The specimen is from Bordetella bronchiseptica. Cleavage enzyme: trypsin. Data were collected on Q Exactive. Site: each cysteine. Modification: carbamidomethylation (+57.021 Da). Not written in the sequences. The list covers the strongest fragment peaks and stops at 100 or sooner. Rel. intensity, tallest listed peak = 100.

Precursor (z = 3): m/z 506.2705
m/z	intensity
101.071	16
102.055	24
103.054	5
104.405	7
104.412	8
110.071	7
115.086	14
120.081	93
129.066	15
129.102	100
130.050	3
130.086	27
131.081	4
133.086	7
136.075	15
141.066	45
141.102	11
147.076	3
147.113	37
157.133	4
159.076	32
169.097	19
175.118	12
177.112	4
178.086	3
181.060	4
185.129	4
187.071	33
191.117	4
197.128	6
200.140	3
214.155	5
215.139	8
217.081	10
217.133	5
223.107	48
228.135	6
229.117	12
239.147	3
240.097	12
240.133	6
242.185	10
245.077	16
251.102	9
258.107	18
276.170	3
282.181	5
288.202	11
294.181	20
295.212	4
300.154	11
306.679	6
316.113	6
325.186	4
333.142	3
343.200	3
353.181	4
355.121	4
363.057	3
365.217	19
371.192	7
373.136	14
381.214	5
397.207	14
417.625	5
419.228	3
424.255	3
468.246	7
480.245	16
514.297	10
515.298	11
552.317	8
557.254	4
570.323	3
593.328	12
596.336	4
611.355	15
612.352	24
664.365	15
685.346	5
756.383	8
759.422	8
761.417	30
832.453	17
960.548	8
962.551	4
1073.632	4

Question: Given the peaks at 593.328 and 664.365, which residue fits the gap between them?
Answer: The peaks are 71.037 apart, matching alanine (A) with residue mass 71.037.

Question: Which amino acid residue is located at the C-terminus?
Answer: Lysine [K].

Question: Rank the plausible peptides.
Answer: ADEQLKAPALDAFK 99%

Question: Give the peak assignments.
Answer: 101.071 -> Imm-Q, 102.055 -> Imm-E, 120.081 -> Imm-F, 129.102 -> y1-H2O, 130.086 -> y1-NH3, 147.113 -> y1, 159.076 -> a2, 187.071 -> b2, 240.133 -> APA internal, 276.170 -> y2-H2O, 282.181 -> PAL internal, 294.181 -> y2, 300.154 -> ALD internal, 316.113 -> b3, 353.181 -> EQL-H2O internal, 355.121 -> DEQ-H2O internal, 365.217 -> y3, 371.192 -> EQL internal, 373.136 -> DEQ internal, 381.214 -> y7^2, 397.207 -> PALD internal, 468.246 -> PALDA internal, 480.245 -> y4, 557.254 -> b5, 593.328 -> y5, 664.365 -> y6, 685.346 -> b6, 756.383 -> b7, 761.417 -> y7, 832.453 -> y8, 960.548 -> y9, 1073.632 -> y10

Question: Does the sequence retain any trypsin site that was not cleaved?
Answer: The sequence shows 1: after K6.

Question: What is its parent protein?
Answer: Pyruvate dehydrogenase E1 component (aceE, A0ABR4RFW5), residues 480 to 493.